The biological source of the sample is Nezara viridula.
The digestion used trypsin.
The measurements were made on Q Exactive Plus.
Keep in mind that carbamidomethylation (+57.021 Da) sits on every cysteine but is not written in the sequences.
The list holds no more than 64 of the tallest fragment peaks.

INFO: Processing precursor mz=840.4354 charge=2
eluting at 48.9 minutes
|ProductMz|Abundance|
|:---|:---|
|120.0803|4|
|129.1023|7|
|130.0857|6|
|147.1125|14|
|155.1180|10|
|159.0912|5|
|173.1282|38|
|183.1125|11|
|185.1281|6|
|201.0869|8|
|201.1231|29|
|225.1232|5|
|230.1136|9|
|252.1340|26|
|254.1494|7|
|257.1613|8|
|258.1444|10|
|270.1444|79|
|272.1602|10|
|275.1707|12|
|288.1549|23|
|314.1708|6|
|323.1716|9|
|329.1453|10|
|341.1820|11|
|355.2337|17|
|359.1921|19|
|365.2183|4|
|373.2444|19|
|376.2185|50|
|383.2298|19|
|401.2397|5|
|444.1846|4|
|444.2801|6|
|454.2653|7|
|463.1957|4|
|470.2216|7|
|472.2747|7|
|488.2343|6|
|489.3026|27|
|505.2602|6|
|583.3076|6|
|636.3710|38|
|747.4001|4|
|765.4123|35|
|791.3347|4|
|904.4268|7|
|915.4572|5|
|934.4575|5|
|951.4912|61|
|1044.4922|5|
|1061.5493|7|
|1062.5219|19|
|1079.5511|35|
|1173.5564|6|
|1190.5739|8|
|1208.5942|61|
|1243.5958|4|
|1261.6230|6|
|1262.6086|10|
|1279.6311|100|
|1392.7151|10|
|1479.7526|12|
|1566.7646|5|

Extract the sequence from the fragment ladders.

The neutral mass is 1678.856 Da for the 2+ precursor at m/z 840.4354.

From a start of water plus a proton (19.018), the y ions read from the C-terminal end:
y1 147.1125: +128.0947 = K
y2 275.1707: +128.0582 = Q
y3 376.2185: +101.0478 = T
y4 489.3026: +113.0841 = L/I
y5 636.3710: +147.0684 = F
y6 765.4123: +129.0413 = E
y7 951.4912: +186.0789 = W
y8 1079.5511: +128.0599 = Q
y9 1208.5942: +129.0431 = E
y10 1279.6311: +71.0369 = A
y11 1392.7151: +113.0840 = L/I
y12 1479.7526: +87.0375 = S
y13 1566.7646: +87.0120 = S
The whole peptide (MH+) lies 113.10 above the last y ion, matching L/I

b ions, from the N-terminus, starting at a proton (1.007):
b2 201.1231: +200.1158 = maybe L/I + S, or T + V; order not shown
b3 288.1549: +87.0318 = S
b4 401.2397: +113.0848 = L/I
b5 472.2747: +71.0350 = A
b ion 915.4572: +443.1825 = unidentified residues
b ion 1044.4922: +129.0350 = E

LSSIAEQWEFLTQK matches; calculated mass 1678.857 Da. Note that the steps do not separate L from I.

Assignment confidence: high
Assignments:
1279.6311 → y10
270.1444 → b3-H2O
1208.5942 → y9
951.4912 → y7
376.2185 → y3
173.1282 → a2
636.3710 → y5
765.4123 → y6
1079.5511 → y8
201.1231 → b2
489.3026 → y4
288.1549 → b3
359.1921 → y3-NH3
1062.5219 → y8-NH3
373.2444 → a4
383.2298 → b4-H2O
147.1125 → y1
1479.7526 → y12
275.1707 → y2
183.1125 → b2-H2O
1262.6086 → y10-NH3
1392.7151 → y11
329.1453 → int(AEQ)
258.1444 → y2-NH3
272.1602 → int(SIA)
230.1136 → int(TQ)
201.0869 → int(AE)
257.1613 → y2-H2O
1190.5739 → y9-H2O
1061.5493 → y8-H2O
454.2653 → b5-H2O
254.1494 → int(SIA-H2O)
129.1023 → y1-H2O
472.2747 → b5
130.0857 → y1-NH3
1261.6230 → y10-H2O
583.3076 → b6-H2O
444.2801 → a5
185.1281 → int(IA)
1173.5564 → b10-H2O
314.1708 → int(IAE)
934.4575 → y7-NH3
1044.4922 → b9
1566.7646 → y13
159.0912 → immonium W
915.4572 → b8
401.2397 → b4
444.1846 → int(EQW)
747.4001 → y6-H2O
463.1957 → int(WEF)
120.0803 → immonium F